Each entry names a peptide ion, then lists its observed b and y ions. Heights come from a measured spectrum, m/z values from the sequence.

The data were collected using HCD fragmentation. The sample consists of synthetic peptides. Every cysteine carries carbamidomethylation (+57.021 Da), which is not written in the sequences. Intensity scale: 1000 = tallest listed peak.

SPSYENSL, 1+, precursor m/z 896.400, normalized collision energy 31
809.368 = 244 (y7)
765.305 = 256 (b7)
678.273 = 488 (b6)
564.230 = 988 (b5)
435.187 = 317 (b4)
272.124 = 720 (b3)
219.134 = 195 (y2)
185.092 = 1000 (b2)

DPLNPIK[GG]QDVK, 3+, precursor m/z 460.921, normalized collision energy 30
1055.584 = 30 (y8)
941.541 = 240 (y7)
892.489 = 10 (b7)
844.489 = 80 (y6)
731.405 = 1000 (y5)
650.351 = 80 (b6)
633.364 = 80 (y10++)
568.291 = 30 (b9++)
537.267 = 310 (b5)
528.296 = 120 (y8++)
510.777 = 30 (b8++)
489.267 = 390 (y4)
471.274 = 820 (y7++)
440.214 = 720 (b4)
422.748 = 50 (y6++)
366.206 = 50 (y5++)
361.208 = 170 (y3)
326.171 = 250 (b3)
246.181 = 830 (y2)
213.087 = 280 (b2)
147.113 = 420 (y1)

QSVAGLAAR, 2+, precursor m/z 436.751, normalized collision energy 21
657.404 = 300 (y7)
558.336 = 760 (y6)
487.299 = 1000 (y5)
430.277 = 190 (y4)
386.203 = 40 (b4)
329.206 = 70 (y7++)
317.193 = 430 (y3)
315.166 = 90 (b3)
279.672 = 70 (y6++)
246.156 = 110 (y2)
216.098 = 150 (b2)
175.119 = 40 (y1)

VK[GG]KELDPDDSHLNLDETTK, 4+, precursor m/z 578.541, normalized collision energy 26
985.471 = 10 (y17++)
981.974 = 20 (b16++)
933.489 = 50 (y8)
917.453 = 10 (b15++)
856.902 = 20 (y15++)
827.462 = 140 (b6)
820.405 = 130 (y7)
803.397 = 10 (b13++)
800.360 = 100 (y14++)
742.847 = 1000 (y13++)
738.029 = 100 (y18+++)
712.435 = 40 (b5)
706.362 = 40 (y6)
694.320 = 70 (y12++)
689.833 = 60 (b11++)
657.316 = 60 (y17+++)
654.985 = 10 (b16+++)
636.807 = 40 (y11++)
621.304 = 20 (b10++)
611.971 = 20 (b15+++)
599.351 = 20 (b4)
593.278 = 40 (y5)
579.293 = 910 (y10++)
577.788 = 120 (b9++)
535.934 = 40 (b13+++)
535.777 = 10 (y9++)
533.909 = 30 (y14+++)
520.275 = 20 (b8++)
497.919 = 50 (b12+++)
495.567 = 360 (y13+++)
478.251 = 40 (y4)
470.309 = 10 (b3)
467.248 = 20 (y8++)
460.225 = 60 (b11+++)
414.235 = 510 (b6++)
356.721 = 50 (b5++)
349.208 = 20 (y3)
342.214 = 30 (b2)
248.160 = 20 (y2)
147.113 = 30 (y1)

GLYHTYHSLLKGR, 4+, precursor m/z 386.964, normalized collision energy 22
673.436 = 20 (y6)
606.336 = 20 (y10++)
586.404 = 20 (y5)
537.806 = 150 (y9++)
496.609 = 30 (y12+++)
487.283 = 20 (y8++)
480.222 = 10 (b8++)
473.319 = 40 (y4)
458.914 = 1000 (y11+++)
405.751 = 50 (y7++)
404.560 = 150 (y10+++)
360.235 = 30 (y3)
358.873 = 10 (y9+++)
337.221 = 30 (y6++)
232.140 = 30 (y2)
171.113 = 40 (b2)